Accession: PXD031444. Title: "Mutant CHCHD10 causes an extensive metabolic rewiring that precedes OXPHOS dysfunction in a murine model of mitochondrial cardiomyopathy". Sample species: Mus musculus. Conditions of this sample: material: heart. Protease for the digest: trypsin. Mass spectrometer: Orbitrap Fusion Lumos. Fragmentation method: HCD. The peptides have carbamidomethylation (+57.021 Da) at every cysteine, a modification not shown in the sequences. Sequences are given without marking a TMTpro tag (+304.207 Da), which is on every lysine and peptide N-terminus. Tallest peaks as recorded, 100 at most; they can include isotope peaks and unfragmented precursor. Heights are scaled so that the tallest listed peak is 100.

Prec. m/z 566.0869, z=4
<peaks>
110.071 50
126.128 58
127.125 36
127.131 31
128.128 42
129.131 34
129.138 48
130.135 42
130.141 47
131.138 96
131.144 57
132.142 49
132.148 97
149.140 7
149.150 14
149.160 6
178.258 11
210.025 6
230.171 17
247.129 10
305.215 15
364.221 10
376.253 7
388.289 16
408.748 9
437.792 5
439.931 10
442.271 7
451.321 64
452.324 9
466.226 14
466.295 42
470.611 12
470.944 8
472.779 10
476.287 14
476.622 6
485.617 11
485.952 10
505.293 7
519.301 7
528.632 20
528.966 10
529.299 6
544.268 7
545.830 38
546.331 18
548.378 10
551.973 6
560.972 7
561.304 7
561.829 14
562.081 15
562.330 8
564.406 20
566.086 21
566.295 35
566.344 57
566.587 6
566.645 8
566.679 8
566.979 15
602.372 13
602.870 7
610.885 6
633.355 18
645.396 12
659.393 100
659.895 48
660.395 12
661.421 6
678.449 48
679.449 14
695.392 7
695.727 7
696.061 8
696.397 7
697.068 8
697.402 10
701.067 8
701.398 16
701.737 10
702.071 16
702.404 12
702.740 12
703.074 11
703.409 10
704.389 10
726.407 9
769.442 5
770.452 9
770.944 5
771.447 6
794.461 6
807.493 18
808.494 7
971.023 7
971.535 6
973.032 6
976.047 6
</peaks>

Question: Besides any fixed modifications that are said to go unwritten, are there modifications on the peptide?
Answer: No, none to report.

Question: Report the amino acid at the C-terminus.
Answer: Lysine [K].

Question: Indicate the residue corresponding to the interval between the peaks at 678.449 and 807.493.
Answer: For a gap of 129.044, the match is glutamate (E), with residue mass 129.043.

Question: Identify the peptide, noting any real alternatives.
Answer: HKTDLNHENLK
Est. probability: 0.99

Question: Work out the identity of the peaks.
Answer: b_6^2+ 659.39; reporter 132.15; reporter 131.14; y_1 451.32; reporter 126.13; reporter 131.14; H immonium 110.07; reporter 132.14; b_6^2+ isotope 659.90; y_3 678.45; reporter 129.14; reporter 130.14; reporter 130.14; reporter 128.13; b_4^2+ 545.83; reporter 127.13; reporter 129.13; reporter 127.13; parent^4+ 566.09; y_2 564.41; b_8^3+ 528.63; y_4 807.49; b_4^2+ isotope 546.33; whole tag 305.22; parent-NH3^4+ isotope 562.08; parent-NH3^4+ 561.83; y_3 isotope 679.45; b_5^2+ 602.37; b_6^2+ 2nd isotope 660.40; b_7^3+ 485.62; b_6^3+ 439.93; y_5^2+ 472.78; b_4^3+ 364.22; b_8^3+ isotope 528.97; b_7^3+ isotope 485.95; y_1 isotope 452.32; parent-NH3^4+ 2nd isotope 562.33; y_4 isotope 808.49; b_5^2+ isotope 602.87; b_1 442.27; b_8^3+ 2nd isotope 529.30; y_3-NH3 661.42; b_2^2+ 437.79